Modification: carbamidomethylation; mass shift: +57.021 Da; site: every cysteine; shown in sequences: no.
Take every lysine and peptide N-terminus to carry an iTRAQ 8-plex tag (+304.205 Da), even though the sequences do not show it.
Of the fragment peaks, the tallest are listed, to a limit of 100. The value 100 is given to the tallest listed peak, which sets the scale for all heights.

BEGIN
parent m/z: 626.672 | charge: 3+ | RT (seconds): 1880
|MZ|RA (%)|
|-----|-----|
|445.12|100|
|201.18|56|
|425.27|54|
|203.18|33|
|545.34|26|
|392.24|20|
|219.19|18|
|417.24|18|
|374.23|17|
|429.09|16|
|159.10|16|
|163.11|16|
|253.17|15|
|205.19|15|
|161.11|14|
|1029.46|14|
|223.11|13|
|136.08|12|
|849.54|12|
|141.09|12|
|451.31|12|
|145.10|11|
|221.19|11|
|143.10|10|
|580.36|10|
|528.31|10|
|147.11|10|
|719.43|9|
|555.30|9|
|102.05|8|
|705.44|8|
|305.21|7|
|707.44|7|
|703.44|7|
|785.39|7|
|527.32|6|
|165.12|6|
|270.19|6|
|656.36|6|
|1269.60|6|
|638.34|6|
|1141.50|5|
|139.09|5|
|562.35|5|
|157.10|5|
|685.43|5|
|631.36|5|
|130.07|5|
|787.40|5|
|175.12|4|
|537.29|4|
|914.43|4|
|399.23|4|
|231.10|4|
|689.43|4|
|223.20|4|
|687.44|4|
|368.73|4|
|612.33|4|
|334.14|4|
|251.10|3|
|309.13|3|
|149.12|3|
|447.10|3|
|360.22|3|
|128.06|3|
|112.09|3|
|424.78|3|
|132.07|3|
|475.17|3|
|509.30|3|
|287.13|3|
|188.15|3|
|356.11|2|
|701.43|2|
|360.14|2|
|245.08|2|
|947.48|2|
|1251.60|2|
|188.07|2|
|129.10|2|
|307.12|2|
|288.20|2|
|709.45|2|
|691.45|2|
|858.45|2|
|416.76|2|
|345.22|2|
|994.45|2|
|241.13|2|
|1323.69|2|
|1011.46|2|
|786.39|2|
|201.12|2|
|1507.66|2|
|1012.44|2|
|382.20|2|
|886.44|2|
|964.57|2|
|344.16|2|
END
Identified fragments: 451.31 is y1; 580.36 is y2; 368.73 is y3++; 849.54 is y4; 425.27 is y4++; 964.57 is y5; 1323.69 is y8; 392.24 is b1; 555.30 is b2; 656.36 is b3; 785.39 is b4; 914.43 is b5; 1029.46 is b6; 562.35 is y2-H2O; 719.43 is y3-NH3; 360.22 is y3-NH3++; 416.76 is y4-NH3++; 537.29 is b2-H2O; 638.34 is b3-H2O; 1011.46 is b6-H2O; 886.44 is a5; 360.14 is internal-TEE; 399.23 is internal-LRE; 475.17 is internal-TEED; 102.05 is imm. E; 112.09 is imm. R-NH3; 136.08 is imm. Y; 305.21 is tag ion; 786.39 is b4 iso1
Proposed sequence: SYTEEDLREK 0.99
Modifications: only the fixed ones
Calculated mass: 1876.9992 Da
Explained intensity: 27%
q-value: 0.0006
Order not shown by the fragments: none

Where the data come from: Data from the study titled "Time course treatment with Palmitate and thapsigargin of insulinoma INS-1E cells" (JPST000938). Organism: Rattus rattus. Sample conditions: material: INS-1E insulinoma cells; strain: INS-1E. Digested with trypsin. MS2 spectra: HCD, acquired on LTQ Orbitrap Velos.